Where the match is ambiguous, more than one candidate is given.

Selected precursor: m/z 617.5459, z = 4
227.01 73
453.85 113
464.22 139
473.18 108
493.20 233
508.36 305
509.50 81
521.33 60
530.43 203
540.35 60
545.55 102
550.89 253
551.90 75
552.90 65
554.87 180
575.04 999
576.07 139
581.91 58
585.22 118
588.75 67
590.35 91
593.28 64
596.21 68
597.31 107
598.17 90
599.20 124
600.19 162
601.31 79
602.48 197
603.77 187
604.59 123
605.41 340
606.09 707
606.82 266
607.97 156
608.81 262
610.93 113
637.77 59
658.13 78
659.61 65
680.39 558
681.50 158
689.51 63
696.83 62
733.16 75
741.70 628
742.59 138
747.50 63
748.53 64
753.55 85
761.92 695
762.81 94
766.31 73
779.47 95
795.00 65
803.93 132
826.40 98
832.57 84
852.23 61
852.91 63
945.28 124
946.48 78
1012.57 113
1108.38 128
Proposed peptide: ILAQMTGTEYMQDPDEEALRR
Estimated probability: 0.99
Modified residues: none | Molecular formula: C103H167N29O37S2 | Calculated monoisotopic mass: 2466.1519 Da | Precursor error: +1.0 ppm | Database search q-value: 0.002 | Precursor neutral mass: 2466.154 Da
Peak identities: 606.09: y10-H2O^2, 761.92: y12^2, 741.70: b13^2, 680.39: y11^2, 508.36: y12^3, 550.89: y9^2, 554.87: b10^2, 1108.38: b10, 945.28: b9, 585.22: y14^3, 1012.57: b18^2 or y17-H2O^2, 826.40: y13^2, 227.01: b2, 540.35: b5-NH3, 637.77: y16^3

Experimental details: Enzyme: trypsin. Fragmentation = CID. Fragment masses are of low resolution, good to about 0.5 m/z.